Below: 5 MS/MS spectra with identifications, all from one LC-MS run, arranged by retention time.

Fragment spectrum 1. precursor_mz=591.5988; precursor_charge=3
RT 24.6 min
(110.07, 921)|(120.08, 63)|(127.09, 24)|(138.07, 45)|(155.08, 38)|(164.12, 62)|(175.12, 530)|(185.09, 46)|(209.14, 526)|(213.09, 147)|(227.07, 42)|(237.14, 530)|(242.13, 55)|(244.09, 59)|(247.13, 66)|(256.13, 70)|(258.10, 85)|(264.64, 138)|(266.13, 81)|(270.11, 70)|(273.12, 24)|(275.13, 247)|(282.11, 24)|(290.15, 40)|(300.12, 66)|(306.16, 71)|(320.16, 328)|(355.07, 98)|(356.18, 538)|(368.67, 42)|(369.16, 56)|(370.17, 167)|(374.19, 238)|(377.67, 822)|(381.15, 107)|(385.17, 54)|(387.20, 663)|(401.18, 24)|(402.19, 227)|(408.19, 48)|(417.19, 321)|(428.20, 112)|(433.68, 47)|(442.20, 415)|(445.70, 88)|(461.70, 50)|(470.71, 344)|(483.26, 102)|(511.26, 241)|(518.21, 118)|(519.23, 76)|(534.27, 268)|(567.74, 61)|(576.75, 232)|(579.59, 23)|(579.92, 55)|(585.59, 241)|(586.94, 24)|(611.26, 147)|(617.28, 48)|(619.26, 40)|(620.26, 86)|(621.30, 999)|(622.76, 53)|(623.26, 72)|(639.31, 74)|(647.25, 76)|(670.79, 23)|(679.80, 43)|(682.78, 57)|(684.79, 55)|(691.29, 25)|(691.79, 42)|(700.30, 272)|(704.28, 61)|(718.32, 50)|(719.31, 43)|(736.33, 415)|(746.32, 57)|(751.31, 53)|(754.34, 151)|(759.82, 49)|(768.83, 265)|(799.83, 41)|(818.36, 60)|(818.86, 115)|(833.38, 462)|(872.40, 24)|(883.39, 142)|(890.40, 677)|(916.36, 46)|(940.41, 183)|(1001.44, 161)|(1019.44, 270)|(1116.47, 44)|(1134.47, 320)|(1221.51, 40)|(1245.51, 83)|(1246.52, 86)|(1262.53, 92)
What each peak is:
y1 175.12
y2 290.15
y3 387.20
y4 534.27
y5 621.30
y6 736.33
y6²⁺ 368.67
y7 833.38
y7²⁺ 417.19
y8 890.40
y8²⁺ 445.70
y9 1019.44
y10 1134.47
y10²⁺ 567.74
y11 1262.53
y12²⁺ 700.30
y13²⁺ 768.83
y14²⁺ 818.36
b2 237.14
b3 374.19
b4 511.26
b4²⁺ 256.13
b5 639.31
b5²⁺ 320.16
b6 754.34
b6²⁺ 377.67
b7 883.39
b7²⁺ 442.20
b8 940.41
b8²⁺ 470.71
b9²⁺ 519.23
b10²⁺ 576.75
b11²⁺ 620.26
b14²⁺ 799.83
y2-NH3 273.12
y3-NH3 370.17
y6-H2O 718.32
y6-NH3 719.31
y7-H2O²⁺ 408.19
y8-H2O 872.40
y9-H2O 1001.44
y10-H2O 1116.47
y11-NH3 1245.51
y11-H2O²⁺ 622.76
y11-NH3²⁺ 623.26
y12-H2O²⁺ 691.29
y12-NH3²⁺ 691.79
y13-H2O²⁺ 759.82
b3-H2O 356.18
b6-NH3²⁺ 369.16
b7-NH3²⁺ 433.68
b8-H2O²⁺ 461.70
b11-H2O 1221.51
b11-H2O²⁺ 611.26
b12-H2O²⁺ 684.79
a2 209.14
a4 483.26
prec-H2O³⁺ 585.59
internal-GP-CO 127.09
internal-GP 155.08
internal-PD-CO 185.09
internal-PD 213.09
internal-QD 244.09
internal-HH-CO 247.13
internal-HQ 266.13
internal-GPD 270.11
internal-HH 275.13
internal-PDS-H2O 282.11
internal-PDS 300.12
internal-HQD 381.15
internal-HHQD 518.21
imm. H 110.07
imm. F 120.08
y14²⁺ isotope 818.86
y11-NH3 isotope 1246.52
Match: HVHHQDQ(+0.98)GPDSFPDR (confidence 99%)
Species: Homo sapiens

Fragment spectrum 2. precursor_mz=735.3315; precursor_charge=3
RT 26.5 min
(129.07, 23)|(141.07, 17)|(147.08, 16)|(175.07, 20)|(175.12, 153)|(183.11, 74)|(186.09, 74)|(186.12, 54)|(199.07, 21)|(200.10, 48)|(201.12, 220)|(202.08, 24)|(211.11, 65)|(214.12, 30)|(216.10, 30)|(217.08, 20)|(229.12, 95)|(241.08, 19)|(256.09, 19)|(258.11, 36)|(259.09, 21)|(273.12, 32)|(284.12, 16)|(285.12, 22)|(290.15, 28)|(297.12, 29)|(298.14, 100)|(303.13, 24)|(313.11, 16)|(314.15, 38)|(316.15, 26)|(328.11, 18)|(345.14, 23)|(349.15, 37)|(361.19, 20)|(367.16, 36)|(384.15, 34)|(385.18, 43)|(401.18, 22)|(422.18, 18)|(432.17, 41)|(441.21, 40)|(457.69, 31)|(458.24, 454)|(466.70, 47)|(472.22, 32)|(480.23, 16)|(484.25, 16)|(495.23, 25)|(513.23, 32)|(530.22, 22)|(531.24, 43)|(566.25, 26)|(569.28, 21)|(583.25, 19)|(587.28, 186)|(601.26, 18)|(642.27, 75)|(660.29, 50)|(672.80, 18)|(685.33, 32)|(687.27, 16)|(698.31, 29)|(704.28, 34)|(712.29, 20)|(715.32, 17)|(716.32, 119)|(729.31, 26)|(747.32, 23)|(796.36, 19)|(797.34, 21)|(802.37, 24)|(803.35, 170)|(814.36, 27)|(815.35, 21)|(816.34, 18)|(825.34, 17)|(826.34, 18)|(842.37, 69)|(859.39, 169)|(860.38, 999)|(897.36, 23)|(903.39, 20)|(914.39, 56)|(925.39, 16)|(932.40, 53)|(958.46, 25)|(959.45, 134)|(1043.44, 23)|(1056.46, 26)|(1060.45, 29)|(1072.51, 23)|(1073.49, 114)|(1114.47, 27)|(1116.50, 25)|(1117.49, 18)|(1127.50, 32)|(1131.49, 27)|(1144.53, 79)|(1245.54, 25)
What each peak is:
y1 175.12
y2 290.15
y3 361.19
y4 458.24
y5 587.28
y6 716.32
y7 803.35
y8 860.38
y9 959.45
y9²⁺ 480.23
y10 1073.49
y11 1144.53
b2 229.12
b3 316.15
b5 531.24
b6 660.29
b7 747.32
b9 932.40
b10 1060.45
b11 1131.49
b12 1245.54
y2-NH3 273.12
y4-NH3 441.21
y6-H2O 698.31
y8-H2O 842.37
y8-NH3²⁺ 422.18
y10-NH3 1056.46
y11-NH3 1127.50
b2-H2O 211.11
b3-H2O 298.14
b6-H2O 642.27
b7-H2O 729.31
b9-H2O 914.39
b10-NH3 1043.44
b11-NH3 1114.47
a2 201.12
internal-SS-CO 147.08
internal-SS 175.07
internal-NA 186.09
internal-NV-CO 186.12
internal-ES-H2O 199.07
internal-AQ 200.10
internal-SN 202.08
internal-NV 214.12
internal-SQ 216.10
internal-ES 217.08
internal-Q(+0.98)E-H2O 241.08
internal-QE 258.11
internal-Q(+0.98)E 259.09
internal-PAD 284.12
internal-SSQ-H2O 285.12
internal-SSQ 303.13
internal-NAQ 314.15
internal-SQE 345.14
internal-SNAQ 401.18
internal-SSQE 432.17
Match: EVSSQESNAQANVGSQ(+0.98)EPADR (confidence 99%)
Species: Homo sapiens

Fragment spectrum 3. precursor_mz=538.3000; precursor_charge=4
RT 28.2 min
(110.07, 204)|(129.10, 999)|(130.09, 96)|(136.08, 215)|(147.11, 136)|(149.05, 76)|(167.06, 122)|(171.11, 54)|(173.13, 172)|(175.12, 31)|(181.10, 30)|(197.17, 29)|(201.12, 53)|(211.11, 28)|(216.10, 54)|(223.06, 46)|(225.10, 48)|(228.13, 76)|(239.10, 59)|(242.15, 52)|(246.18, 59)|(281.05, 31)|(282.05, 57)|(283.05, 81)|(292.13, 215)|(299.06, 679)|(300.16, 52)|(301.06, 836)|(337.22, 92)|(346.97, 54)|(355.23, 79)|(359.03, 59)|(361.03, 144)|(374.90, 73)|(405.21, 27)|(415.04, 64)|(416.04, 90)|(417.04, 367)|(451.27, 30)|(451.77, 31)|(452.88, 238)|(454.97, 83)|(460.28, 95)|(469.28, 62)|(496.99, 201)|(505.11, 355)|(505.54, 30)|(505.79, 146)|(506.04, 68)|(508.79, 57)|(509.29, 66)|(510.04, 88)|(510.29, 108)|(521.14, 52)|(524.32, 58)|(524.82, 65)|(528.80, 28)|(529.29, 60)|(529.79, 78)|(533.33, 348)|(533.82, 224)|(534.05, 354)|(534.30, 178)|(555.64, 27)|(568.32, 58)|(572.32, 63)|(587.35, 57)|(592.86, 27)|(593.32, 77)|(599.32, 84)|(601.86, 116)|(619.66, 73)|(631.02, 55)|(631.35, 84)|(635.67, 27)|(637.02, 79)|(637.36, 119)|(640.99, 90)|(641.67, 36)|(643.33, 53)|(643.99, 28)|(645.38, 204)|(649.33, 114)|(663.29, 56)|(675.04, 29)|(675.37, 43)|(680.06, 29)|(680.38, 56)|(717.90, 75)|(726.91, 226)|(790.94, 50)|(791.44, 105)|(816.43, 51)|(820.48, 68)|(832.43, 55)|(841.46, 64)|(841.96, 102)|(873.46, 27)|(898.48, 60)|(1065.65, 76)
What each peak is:
y1 147.11
y2 246.18
y9 1065.65
y9²⁺ 533.33
y10²⁺ 601.86
y11²⁺ 645.38
y12²⁺ 726.91
y13²⁺ 790.94
y14²⁺ 841.46
y15²⁺ 898.48
y15³⁺ 599.32
y16³⁺ 637.02
y17⁴⁺ 510.04
b2 242.15
b3 355.23
b4 469.28
b16³⁺ 635.67
y1-H2O 129.10
y1-NH3 130.09
y9-H2O²⁺ 524.32
y9-NH3²⁺ 524.82
y10-H2O²⁺ 592.86
y12-H2O²⁺ 717.90
b3-H2O 337.22
b4-H2O 451.27
prec-NH3⁴⁺ 534.05
imm. H 110.07
imm. Y 136.08
y17⁴⁺ isotope 510.29
prec-NH3⁴⁺ isotope 534.30
y16³⁺ isotope 637.36
y14²⁺ isotope 841.96
Match: (+42.01)-AKINTQYSHPSRTHLKVK (confidence 90%)
Species: Homo sapiens

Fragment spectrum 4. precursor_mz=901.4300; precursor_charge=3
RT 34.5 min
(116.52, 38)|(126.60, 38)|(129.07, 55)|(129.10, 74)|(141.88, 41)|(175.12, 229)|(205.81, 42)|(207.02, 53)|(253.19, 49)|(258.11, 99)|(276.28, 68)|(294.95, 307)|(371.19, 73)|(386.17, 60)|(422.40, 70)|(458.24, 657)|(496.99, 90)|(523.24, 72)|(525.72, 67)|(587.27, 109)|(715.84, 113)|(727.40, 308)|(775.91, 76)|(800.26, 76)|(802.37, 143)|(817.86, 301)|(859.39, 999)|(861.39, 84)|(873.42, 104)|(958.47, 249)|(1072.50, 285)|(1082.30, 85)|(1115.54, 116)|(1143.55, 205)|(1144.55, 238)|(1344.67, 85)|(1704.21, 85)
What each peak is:
y1 175.12
y4 458.24
y5 587.27
y7 802.37
y8 859.39
y9 958.47
y10 1072.50
y11 1143.55
b2 129.07
b3 258.11
b4 371.19
b7 727.40
b14²⁺ 715.84
y11 isotope 1144.55
Match: GAELKEVSSQESNAQANVGSQEPADR isolated at M+1 (confidence 90%)
Species: Homo sapiens

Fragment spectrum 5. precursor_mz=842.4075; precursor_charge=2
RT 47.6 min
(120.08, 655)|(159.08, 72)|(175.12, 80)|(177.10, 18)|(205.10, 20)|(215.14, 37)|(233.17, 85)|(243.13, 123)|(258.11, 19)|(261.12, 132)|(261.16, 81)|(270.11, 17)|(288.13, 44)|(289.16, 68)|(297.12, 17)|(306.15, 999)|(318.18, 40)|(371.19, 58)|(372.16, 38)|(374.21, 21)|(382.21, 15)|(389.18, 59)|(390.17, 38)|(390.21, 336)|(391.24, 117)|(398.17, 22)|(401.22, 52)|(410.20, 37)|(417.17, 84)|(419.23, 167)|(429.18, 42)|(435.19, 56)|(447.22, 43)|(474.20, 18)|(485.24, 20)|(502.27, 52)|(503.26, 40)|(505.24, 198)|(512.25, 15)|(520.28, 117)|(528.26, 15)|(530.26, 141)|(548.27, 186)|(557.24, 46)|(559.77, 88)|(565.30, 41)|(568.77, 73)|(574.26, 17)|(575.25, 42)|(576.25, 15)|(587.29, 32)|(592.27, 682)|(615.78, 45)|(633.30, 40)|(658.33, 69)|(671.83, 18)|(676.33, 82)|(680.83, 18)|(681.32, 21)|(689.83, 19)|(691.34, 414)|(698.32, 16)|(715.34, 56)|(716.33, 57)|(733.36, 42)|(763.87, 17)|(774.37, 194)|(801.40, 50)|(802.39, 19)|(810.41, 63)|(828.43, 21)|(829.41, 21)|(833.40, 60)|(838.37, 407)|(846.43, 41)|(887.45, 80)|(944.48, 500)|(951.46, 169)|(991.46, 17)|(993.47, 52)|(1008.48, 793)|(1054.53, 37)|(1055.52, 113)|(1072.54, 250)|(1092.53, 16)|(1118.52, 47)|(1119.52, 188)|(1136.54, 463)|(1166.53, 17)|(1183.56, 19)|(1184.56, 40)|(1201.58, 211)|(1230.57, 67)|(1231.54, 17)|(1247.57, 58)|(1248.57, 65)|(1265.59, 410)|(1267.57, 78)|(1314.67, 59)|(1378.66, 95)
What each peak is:
y1 175.12
y2 289.16
y3 390.21
y4 505.24
y5 592.27
y6 691.34
y7 838.37
y8 951.46
y9 1008.48
y10 1136.54
y10²⁺ 568.77
y11 1265.59
y11²⁺ 633.30
y12 1378.66
y12²⁺ 689.83
b2 159.08
b3 306.15
b4 419.23
b5 548.27
b6 676.33
b7 733.36
b8 846.43
b9 993.47
b10 1092.53
y5-H2O 574.26
y7-CH4SO 774.37
y8-CH4SO 887.45
y9-CH4SO 944.48
y9-NH3 991.46
y10-CH4SO 1072.54
y10-H2O 1118.52
y10-NH3 1119.52
y10-H2O²⁺ 559.77
y11-CH4SO 1201.58
y11-H2O 1247.57
y12-CH4SO 1314.67
y12-H2O²⁺ 680.83
y12-NH3²⁺ 681.32
b3-H2O 288.13
b4-H2O 401.22
b5-H2O 530.26
b6-H2O 658.33
b7-H2O 715.34
b7-NH3 716.33
b8-H2O 828.43
b8-NH3 829.41
a5 520.28
prec-CH4SO²⁺ 810.41
prec-H2O²⁺ 833.40
internal-GF-CO 177.10
internal-GF 205.10
internal-LE-CO 215.14
internal-FL-CO 233.17
internal-LE 243.13
internal-EQ 258.11
internal-FL 261.16
internal-GFL 318.18
internal-LEQ 371.19
internal-GFLE 447.22
imm. F 120.08
y11-H2O isotope 1248.57
Match: TGFLEQGLM(+15.99)VSDTNR (confidence 99%)
Species: Homo sapiens

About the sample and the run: The sample analysed here came from Homo sapiens. Peptides were generated by digestion with trypsin. MS/MS fragmentation: HCD.